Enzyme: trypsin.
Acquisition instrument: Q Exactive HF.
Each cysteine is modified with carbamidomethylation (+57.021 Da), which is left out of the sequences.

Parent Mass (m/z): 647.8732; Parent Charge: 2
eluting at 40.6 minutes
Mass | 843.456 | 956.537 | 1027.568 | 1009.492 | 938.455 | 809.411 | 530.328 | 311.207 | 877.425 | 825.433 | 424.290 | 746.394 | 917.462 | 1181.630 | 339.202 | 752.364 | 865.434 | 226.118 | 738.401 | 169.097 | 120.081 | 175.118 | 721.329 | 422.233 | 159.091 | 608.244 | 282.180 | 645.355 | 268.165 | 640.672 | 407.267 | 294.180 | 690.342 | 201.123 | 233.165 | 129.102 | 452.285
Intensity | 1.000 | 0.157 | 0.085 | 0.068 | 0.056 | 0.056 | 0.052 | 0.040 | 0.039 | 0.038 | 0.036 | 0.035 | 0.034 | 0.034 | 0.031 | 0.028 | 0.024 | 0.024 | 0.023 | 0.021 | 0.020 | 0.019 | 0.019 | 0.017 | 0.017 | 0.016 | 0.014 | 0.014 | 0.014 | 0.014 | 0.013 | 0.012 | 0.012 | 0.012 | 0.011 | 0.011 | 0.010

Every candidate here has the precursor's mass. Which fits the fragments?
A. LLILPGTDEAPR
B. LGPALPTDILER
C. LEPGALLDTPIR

B, i.e. LGPALPTDILER.

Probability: 99%
Peak annotations: 169.097 -> internal PA, 175.118 -> y1, 226.118 -> internal GPA, 268.165 -> b3, 282.180 -> internal PAL, 311.207 -> a4, 339.202 -> b4, 422.233 -> y7(2+), 424.290 -> a5, 452.285 -> b5, 530.328 -> y4, 645.355 -> y5, 843.456 -> y7, 956.537 -> y8, 1027.568 -> y9